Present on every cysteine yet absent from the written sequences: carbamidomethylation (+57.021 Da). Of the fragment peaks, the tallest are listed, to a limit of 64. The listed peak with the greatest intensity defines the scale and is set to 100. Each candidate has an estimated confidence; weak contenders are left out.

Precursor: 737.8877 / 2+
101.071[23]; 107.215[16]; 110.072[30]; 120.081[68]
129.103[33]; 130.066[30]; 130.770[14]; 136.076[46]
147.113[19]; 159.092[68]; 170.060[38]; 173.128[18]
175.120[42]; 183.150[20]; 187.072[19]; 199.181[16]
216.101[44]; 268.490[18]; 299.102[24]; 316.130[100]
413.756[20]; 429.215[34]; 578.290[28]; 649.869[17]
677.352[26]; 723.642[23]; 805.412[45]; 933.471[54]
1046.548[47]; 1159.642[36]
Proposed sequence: WELLQQVNTSTR [99%]
Calculated monoisotopic mass: 1473.7576 Da; Error: +2.2 ppm; Intensity explained: 50%; Backbone bonds with an ion: 7 of 11; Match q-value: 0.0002; Source protein: Keratin, type II cytoskeletal 1b (Krt77, Q6IFZ6); Position in protein: 199-210; Species: Mus musculus; Neutral mass: 1473.761 Da; Stretches of unproven order: W1-E2, N8-T11
Labelled peaks:
- y(1), 175.120
- y(5), 578.290
- y(6), 677.352
- y(7), 805.412
- y(8), 933.471
- y(9), 1046.548
- y(10), 1159.642
- b(2), 316.130
- b(3), 429.215
- imm(Q), 101.071
- imm(W), 159.092

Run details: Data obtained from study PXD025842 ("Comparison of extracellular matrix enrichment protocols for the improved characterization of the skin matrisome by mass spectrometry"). Species sampled: Mus musculus. Sample conditions: material: back skin; extract: enzymatic decellularization (phospholipase A2). Digestion of the proteins employed trypsin. Measured on Q Exactive HF.